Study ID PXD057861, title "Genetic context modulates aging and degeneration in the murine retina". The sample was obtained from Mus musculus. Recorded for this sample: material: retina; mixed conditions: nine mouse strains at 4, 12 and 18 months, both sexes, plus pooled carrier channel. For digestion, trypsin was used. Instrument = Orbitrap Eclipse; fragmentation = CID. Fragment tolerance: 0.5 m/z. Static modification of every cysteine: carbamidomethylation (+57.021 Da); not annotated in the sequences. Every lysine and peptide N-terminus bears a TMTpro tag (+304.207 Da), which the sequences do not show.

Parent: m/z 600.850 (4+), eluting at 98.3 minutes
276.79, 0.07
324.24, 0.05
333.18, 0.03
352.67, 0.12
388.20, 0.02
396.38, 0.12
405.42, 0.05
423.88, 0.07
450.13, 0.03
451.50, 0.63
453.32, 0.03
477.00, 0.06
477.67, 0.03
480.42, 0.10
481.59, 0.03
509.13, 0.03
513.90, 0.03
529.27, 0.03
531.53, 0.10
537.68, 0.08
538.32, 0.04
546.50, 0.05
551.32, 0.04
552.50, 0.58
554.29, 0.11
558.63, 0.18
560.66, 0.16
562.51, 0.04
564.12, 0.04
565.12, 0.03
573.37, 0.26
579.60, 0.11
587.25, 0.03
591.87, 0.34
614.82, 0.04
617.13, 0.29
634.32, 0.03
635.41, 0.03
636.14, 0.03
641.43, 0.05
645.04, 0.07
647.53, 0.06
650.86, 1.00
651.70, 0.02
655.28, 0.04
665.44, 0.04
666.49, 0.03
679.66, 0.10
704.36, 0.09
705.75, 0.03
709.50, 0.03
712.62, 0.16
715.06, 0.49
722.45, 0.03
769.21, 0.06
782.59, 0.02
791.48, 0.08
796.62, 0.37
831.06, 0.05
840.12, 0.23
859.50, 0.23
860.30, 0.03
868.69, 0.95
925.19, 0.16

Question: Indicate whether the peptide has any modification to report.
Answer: The answer is no.

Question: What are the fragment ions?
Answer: 451.50 y1, 480.42 b5²⁺, 546.50 b2, 552.50 y2, 665.44 y3, 679.66 b9²⁺, 704.36 y4-H2O, 709.50 b3, 712.62 y11-H2O²⁺, 715.06 b10²⁺, 722.45 y4, 791.48 y5-H2O, 796.62 b11²⁺, 840.12 b12²⁺, 859.50 b13-H2O²⁺, 868.69 b13²⁺, 925.19 b14²⁺

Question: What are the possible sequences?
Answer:
- QLYHLGVIEAYSGLTK, almost certain

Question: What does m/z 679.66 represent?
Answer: The annotation at m/z 679.66 is b9²⁺, which stands for the first 9 residues (QLYHLGVIE), charge 2+.

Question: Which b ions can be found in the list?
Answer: b2, b3, b5, b9, b10, b11, b12, b13 and b14.